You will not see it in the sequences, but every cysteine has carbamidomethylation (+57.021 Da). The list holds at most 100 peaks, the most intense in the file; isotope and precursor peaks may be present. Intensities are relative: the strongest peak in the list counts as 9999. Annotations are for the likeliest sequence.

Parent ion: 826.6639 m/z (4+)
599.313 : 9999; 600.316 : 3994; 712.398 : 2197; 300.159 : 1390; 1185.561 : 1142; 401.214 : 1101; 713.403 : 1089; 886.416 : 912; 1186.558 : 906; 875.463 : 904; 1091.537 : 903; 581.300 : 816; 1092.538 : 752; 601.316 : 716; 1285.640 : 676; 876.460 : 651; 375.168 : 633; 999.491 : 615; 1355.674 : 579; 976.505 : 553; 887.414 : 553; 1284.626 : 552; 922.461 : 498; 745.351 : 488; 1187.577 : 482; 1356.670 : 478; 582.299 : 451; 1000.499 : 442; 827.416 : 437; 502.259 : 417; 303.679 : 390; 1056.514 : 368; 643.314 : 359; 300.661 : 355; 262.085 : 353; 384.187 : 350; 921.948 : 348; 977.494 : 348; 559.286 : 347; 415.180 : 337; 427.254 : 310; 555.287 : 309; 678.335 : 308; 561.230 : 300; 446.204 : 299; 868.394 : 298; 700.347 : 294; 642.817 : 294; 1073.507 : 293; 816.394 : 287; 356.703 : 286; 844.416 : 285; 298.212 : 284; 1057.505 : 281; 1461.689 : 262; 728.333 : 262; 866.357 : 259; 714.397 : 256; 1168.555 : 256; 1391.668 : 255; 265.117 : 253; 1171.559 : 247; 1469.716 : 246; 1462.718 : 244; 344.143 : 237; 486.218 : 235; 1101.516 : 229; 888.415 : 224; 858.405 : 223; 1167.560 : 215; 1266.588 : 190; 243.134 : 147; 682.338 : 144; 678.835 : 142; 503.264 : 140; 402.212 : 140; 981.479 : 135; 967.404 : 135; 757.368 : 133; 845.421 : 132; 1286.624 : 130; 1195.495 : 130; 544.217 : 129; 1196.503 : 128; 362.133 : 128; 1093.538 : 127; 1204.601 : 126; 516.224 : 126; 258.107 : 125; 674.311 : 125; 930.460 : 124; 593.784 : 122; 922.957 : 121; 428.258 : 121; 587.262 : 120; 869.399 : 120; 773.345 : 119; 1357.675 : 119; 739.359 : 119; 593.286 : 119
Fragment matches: y(3) = 401.214; y(4) = 502.259; y(5)++ = 300.159; y(6) = 712.398; y(6)++ = 356.703; y(7) = 875.463; y(8) = 976.505; y(9) = 1091.537; y(10) = 1204.601; y(13) = 1461.689; b(3) = 298.212; b(4) = 427.254; b(6) = 599.313; b(7) = 700.347; b(8) = 757.368; b(9) = 886.416; b(10) = 999.491; b(11) = 1056.514; b(12) = 1185.561; b(13) = 1284.626; b(14) = 1355.674; y(3)-NH3 = 384.187; y(9)-H2O = 1073.507; y(10)-NH3 = 1187.577; b(6)-H2O = 581.300; b(7)-H2O = 682.338; b(8)-H2O = 739.359; b(9)-H2O = 868.394; b(10)-H2O = 981.479; b(12)-H2O = 1167.560; internal-LE = 243.134; internal-ADA = 258.107; internal-M(+15.99)N = 262.085; internal-TY = 265.117; internal-IM(+15.99)N = 375.168; internal-LEGD = 415.180; internal-AIM(+15.99)N = 446.204; y(5)++ iso1 = 300.661; b(4) iso1 = 428.258; y(4) iso1 = 503.264; b(6)-H2O iso1 = 582.299; b(6) iso1 = 600.316; b(6) iso2 = 601.316; y(6) iso1 = 713.403; b(9)-H2O iso1 = 869.399; y(7) iso1 = 876.460; b(9) iso1 = 887.414; b(9) iso2 = 888.415; b(10) iso1 = 1000.499; y(9) iso1 = 1092.538; y(9) iso2 = 1093.538; b(12)-H2O iso1 = 1168.555; b(12) iso1 = 1186.558; b(13) iso1 = 1285.640; b(14) iso1 = 1356.670; b(14) iso2 = 1357.675
Candidates: {"LALEGDTGELGEVAIM(+15.99)NLADALDTYIPTPER": 0.99}
Calculated mass: 3302.6228 Da | Precursor neutral mass: 3302.626 Da | Order not shown by the fragments: L1-L3, G5-D6, I15-L18, A19-A21, P29-R31

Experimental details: The sample is from Burkholderia sp. H5.7(2011). Recorded for this sample: strain: SRS-46; genome: SAMN08567954; material: cells; treatment: untreated (no uranium); dose: 0 µM uranium; time: 1 day; medium: 4 M medium with 0.04% yeast extract. Proteins were subjected to digestion with trypsin. Tandem mass spectra were obtained on Q Exactive.